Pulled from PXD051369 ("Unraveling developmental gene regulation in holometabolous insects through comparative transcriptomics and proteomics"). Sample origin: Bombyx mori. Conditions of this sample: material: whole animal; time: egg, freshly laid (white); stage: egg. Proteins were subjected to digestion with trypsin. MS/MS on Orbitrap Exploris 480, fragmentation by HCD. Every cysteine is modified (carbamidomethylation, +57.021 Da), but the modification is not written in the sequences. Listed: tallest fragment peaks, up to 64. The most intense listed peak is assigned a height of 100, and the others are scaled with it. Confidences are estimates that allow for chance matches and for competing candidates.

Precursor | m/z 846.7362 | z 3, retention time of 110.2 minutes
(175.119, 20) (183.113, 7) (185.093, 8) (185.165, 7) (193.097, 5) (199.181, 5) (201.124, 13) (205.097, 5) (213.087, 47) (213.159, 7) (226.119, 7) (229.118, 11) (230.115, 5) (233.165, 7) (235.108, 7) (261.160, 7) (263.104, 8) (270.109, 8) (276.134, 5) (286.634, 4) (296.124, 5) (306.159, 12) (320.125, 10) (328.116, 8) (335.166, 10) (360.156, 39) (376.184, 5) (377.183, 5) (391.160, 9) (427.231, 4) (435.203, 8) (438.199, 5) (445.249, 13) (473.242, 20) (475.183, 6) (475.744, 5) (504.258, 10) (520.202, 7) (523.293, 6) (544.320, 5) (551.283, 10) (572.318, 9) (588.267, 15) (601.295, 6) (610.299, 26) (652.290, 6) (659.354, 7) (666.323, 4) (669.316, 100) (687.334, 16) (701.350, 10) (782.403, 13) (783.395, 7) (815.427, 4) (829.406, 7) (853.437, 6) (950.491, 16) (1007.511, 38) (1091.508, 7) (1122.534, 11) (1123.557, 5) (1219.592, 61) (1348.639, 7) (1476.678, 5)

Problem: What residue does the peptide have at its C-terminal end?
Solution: Arginine, i.e. R.

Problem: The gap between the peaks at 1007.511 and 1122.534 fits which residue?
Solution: Between the peaks lies a gap of 115.023, matching aspartate (D), for which the residue mass is 115.027.

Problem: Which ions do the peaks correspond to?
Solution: 175.119 y1, 185.093 internal DP-CO, 185.165 internal LV-CO, 201.124 a2, 205.097 internal FG, 213.087 internal DP, 213.159 internal LV, 226.119 internal GPA, 229.118 b2, 233.165 internal FL-CO, 235.108 internal DF-CO, 261.160 internal FL, 263.104 internal DF, 270.109 internal PDG, 276.134 internal FGA, 286.634 y4++, 306.159 y2, 320.125 internal DFG, 328.116 internal DPD, 360.156 internal PDF, 376.184 internal DFL, 391.160 internal DFGA, 435.203 y3, 438.199 internal PDGPA, 473.242 internal PDFL, 475.183 internal DPDF, 475.744 y8++, 504.258 y9++, 551.283 internal PDGPAL, 588.267 b5, 601.295 y11-H2O++, 610.299 y11++, 652.290 y5-NH3, 669.316 y5, 687.334 internal PDFLVD, 701.350 b6, 782.403 y6, 853.437 y7, 950.491 y8, 1007.511 y9, 1122.534 y10, 1219.592 y11, 1348.639 y12, 1476.678 y14

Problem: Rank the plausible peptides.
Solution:
1) LDPDFLVDFGAEPDGPALPHEMR - very strong, 99%